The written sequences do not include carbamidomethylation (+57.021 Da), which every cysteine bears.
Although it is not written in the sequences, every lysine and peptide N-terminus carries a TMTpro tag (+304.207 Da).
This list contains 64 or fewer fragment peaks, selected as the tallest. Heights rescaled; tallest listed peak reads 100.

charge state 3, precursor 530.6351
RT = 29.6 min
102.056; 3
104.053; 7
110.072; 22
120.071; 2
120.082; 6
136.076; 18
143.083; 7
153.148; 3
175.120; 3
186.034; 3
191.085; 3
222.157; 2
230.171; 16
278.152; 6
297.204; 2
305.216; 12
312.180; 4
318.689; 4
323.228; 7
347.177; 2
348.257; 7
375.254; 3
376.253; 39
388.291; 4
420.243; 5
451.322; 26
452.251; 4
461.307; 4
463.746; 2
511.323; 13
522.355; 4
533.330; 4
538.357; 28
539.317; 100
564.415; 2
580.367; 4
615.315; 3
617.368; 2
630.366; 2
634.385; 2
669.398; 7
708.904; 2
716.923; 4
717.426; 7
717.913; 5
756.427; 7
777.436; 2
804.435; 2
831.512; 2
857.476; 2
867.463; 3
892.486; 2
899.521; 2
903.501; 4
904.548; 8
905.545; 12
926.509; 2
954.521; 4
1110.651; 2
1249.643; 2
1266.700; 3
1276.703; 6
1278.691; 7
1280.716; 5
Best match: AYPPTSMSK
Estimated confidence: near certain
PTMs: only the fixed ones
Formula: C59[13C]14H118N12[15N]4O20S
Calculated monoisotopic mass: 1588.8780 Da
Mass error: +3.4 ppm
Explained intensity: 55%
Backbone bonds with an ion: 8 of 8
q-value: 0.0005
Fragment ions:
102.056; 3 = n/a
104.053; 7 = immonium M
110.072; 22 = n/a
120.071; 2 = n/a
120.082; 6 = n/a
136.076; 18 = immonium Y
143.083; 7 = n/a
153.148; 3 = n/a
175.120; 3 = n/a
186.034; 3 = n/a
191.085; 3 = n/a
222.157; 2 = n/a
230.171; 16 = n/a
278.152; 6 = n/a
297.204; 2 = n/a
305.216; 12 = tag ion
312.180; 4 = n/a
318.689; 4 = n/a
323.228; 7 = n/a
347.177; 2 = n/a
348.257; 7 = a1
375.254; 3 = n/a
376.253; 39 = b1
388.291; 4 = n/a
420.243; 5 = n/a
451.322; 26 = y1
452.251; 4 = n/a
461.307; 4 = n/a
463.746; 2 = n/a
511.323; 13 = a2
522.355; 4 = n/a
533.330; 4 = n/a
538.357; 28 = y2
539.317; 100 = b2
564.415; 2 = n/a
580.367; 4 = n/a
615.315; 3 = n/a
617.368; 2 = n/a
630.366; 2 = n/a
634.385; 2 = n/a
669.398; 7 = y3
708.904; 2 = n/a
716.923; 4 = n/a
717.426; 7 = n/a
717.913; 5 = n/a
756.427; 7 = y4
777.436; 2 = n/a
804.435; 2 = n/a
831.512; 2 = n/a
857.476; 2 = y5
867.463; 3 = n/a
892.486; 2 = n/a
899.521; 2 = n/a
903.501; 4 = b6-H2O
904.548; 8 = n/a
905.545; 12 = n/a
926.509; 2 = n/a
954.521; 4 = y6
1110.651; 2 = n/a
1249.643; 2 = n/a
1266.700; 3 = n/a
1276.703; 6 = n/a
1278.691; 7 = n/a
1280.716; 5 = n/a

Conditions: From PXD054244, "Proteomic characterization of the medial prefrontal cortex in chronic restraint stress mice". Species of origin: Mus musculus. Conditions of this sample: material: medial prefrontal cortex. Digested with trypsin. The instrument was Orbitrap Fusion Lumos.